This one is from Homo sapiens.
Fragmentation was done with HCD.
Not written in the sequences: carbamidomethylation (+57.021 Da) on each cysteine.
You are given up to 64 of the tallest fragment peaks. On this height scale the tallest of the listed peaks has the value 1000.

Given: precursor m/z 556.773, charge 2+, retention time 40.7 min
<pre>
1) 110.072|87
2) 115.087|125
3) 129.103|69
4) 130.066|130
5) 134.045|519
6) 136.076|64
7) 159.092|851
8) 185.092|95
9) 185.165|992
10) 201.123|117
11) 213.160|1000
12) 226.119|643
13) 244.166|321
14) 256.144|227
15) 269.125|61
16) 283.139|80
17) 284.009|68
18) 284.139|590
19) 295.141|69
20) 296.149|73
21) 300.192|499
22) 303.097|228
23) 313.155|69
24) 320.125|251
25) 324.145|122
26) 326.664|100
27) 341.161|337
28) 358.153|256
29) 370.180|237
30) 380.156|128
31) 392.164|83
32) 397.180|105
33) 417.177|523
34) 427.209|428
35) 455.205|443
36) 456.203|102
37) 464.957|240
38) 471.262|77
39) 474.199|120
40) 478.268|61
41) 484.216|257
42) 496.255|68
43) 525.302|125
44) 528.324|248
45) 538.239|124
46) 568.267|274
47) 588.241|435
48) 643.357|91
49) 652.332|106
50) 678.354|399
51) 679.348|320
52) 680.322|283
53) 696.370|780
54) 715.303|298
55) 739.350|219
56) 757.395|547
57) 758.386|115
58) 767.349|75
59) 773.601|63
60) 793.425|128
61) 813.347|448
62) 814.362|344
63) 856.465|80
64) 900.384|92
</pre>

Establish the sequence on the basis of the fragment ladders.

The precursor at m/z 556.773 with charge 2+ has a neutral mass of 1111.531 Da.

In the y series, reading runs from the C-terminus and begins at water plus a proton (19.018):
y1 134.045: +115.027 = D
y2 320.125: +186.080 = W
y3 417.177: +97.052 = P
y4 474.199: +57.022 = G
y? 588.241: +114.042 = perhaps N, or G + G
y? 813.347: +225.106 = maybe P + Q; order not shown
y? 900.384: +87.037 = S
How far from the last y ion to MH+? 212.15 = maybe L/I + V; order not shown

b series, reading in from the N-terminus, initial value a proton (1.007):
b2 213.160: +212.153 = maybe L/I + V; order not shown
b3 300.192: +87.032 = S
b5 525.302: +225.110 = maybe P + Q; order not shown
b? 696.370: +171.068 = maybe G + N; order not shown
b? 793.425: +97.055 = P
Step from the final b ion to the whole peptide (MH+ - H2O): 301.10 = maybe D + W; order not shown

Reading, N- to C-terminus: {212.153}S{225.110}{114.042}GPWD (unresolved stretches are given as masses).

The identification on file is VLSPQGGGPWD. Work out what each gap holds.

VL accounts for the 212.153 gap (calc. 212.152).
PQ accounts for the 225.110 gap (calc. 225.111).
GG accounts for the 114.042 gap (calc. 114.043).
The whole peptide comes to 1111.530 Da, against 1111.531 measured.

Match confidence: 99%
Peak assignments:
213.16 → b2+
185.17 → a2+
159.09 → W immonium
696.37 → b8+
226.12 → PQ internal
284.14 → PW internal
417.18 → y3+
134.05 → y1+
300.19 → b3+
813.35 → y8+
588.24 → y6+
678.35 → b8-H2O+
341.16 → GPW internal
320.13 → y2+
256.14 → PW-CO internal
793.43 → b9+
525.30 → b5+
474.20 → y4+
201.12 → LS internal
397.18 → PQGGG internal
185.09 → SP internal
900.38 → y9+
283.14 → PQG internal
269.13 → GGGP internal